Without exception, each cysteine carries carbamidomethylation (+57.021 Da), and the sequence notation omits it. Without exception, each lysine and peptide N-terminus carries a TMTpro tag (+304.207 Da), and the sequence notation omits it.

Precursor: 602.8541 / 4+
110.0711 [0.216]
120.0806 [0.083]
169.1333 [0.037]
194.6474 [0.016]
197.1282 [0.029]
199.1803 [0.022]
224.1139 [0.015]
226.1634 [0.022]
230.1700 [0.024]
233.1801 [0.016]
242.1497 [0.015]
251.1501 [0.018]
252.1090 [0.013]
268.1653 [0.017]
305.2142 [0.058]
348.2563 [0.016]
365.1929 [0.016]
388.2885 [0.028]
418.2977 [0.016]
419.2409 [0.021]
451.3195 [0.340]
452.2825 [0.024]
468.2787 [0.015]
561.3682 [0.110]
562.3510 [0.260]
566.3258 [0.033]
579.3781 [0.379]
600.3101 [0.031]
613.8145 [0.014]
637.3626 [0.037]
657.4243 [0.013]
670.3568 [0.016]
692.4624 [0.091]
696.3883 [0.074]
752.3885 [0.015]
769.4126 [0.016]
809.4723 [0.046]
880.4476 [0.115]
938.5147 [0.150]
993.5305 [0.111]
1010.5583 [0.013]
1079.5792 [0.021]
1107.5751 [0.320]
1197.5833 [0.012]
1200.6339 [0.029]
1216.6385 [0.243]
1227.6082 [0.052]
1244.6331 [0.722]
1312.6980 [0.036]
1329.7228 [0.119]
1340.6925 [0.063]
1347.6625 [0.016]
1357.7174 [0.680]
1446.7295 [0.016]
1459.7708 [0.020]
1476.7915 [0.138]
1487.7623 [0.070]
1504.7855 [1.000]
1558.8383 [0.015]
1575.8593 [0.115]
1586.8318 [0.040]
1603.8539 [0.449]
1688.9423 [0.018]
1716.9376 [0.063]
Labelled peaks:
* 451.3195 = y1 +K
* 226.1634 = y1^2+
* 579.3781 = y2 +Q
* 692.4624 = y3 +I
* 452.2825 = b1 +F
* 566.3258 = b2 +N
* 637.3626 = b3 +A
* 752.3885 = b4 +D
* 880.4476 = b5 +Q
* 993.5305 = b6 +L
* 1107.5751 = b7 +N
* 1244.6331 = b8 +H
* 1357.7174 = b9 +L
* 1504.7855 = b10 +F
* 1603.8539 = b11 +V
* 1716.9376 = b12 +L
* 561.3682 = y2-H2O
* 562.3510 = y2-NH3
* 1227.6082 = b8-NH3
* 613.8145 = b8-H2O^2+
* 1340.6925 = b9-NH3
* 670.3568 = b9-H2O^2+
* 1487.7623 = b10-NH3
* 1586.8318 = b11-NH3
* 1079.5792 = a7
* 1216.6385 = a8
* 1329.7228 = a9
* 1476.7915 = a10
* 1575.8593 = a11
* 1688.9423 = a12
* 224.1139 = int NH-CO
* 242.1497 = int QL
* 251.1501 = int HL
* 252.1090 = int NH
* 365.1929 = int LNH
* 110.0711 = immonium H
* 120.0806 = immonium F
* 305.2142 = intact tag
Possible sequences:
#1 FNADQLNHLFVLIQK: high
PTMs: only the fixed ones
Chemical formula: C100[13C]14H180N24[15N]4O28
Calculated mass: 2407.3873 Da
Precursor mass error: -0.0 ppm
Explained intensity: 89%
Bonds covered: 14 of 14
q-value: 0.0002
Source protein: ubiquitinyl hydrolase 1 (Usp24, A0A8I6A2B7)
Protein positions: 501-515
Stretches of unproven order: none

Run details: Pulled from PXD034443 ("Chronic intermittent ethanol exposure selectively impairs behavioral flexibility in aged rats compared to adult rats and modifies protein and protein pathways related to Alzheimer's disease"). Taxonomy: Rattus norvegicus. The sample: material: hippocampus; time: aged (70 weeks old at start); tmt mix: ethanol gavage and water gavage rats; fraction: 23. enzyme=trypsin. Measurements were performed with Q Exactive HF as the instrument.